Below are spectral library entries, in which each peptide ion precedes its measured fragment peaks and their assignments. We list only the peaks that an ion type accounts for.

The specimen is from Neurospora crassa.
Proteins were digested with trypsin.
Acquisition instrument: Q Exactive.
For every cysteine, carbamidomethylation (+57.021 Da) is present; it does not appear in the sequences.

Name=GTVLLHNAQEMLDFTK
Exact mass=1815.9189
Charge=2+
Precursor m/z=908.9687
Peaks
101.072 (6) [Q immonium] | 102.056 (6) [E immonium] | 104.053 (7) [M immonium]
110.072 (68) [H immonium] | 120.081 (52) [F immonium] | 129.103 (43) [y(1)-H2O]
130.087 (28) [y(1)-NH3] | 147.113 (42) [y(1)] | 173.129 (8) [internal TV-CO]
185.165 (7) [internal VL-CO] | 201.124 (8) [internal TV] | 213.160 (7) [internal VL]
223.156 (6) [internal LH-CO] | 229.119 (10) [internal LD] | 230.150 (11) [a(3)]
240.135 (100) [b(3)-H2O] | 248.161 (33) [y(2)] | 251.151 (17) [internal LH]
252.110 (16) [internal HN] | 258.111 (5) [internal QE] | 258.145 (41) [b(3)]
343.236 (15) [a(4)] | 353.219 (10) [b(4)-H2O] | 360.160 (8) [internal MLD]
365.195 (7) [internal LHN] | 371.230 (24) [b(4)] | 395.231 (26) [y(3)]
510.257 (21) [y(4)] | 593.377 (6) [a(6)] | 621.371 (10) [b(6)]
623.338 (9) [y(5)] | 667.313 (9) [y(11)++] | 735.410 (8) [b(7)]
754.372 (9) [y(6)] | 883.423 (8) [y(7)] | 934.502 (6) [b(9)]
1063.557 (12) [b(10)] | 1082.506 (10) [y(9)] | 1196.569 (19) [y(10)]
1333.618 (13) [y(11)]
Conf.: 99%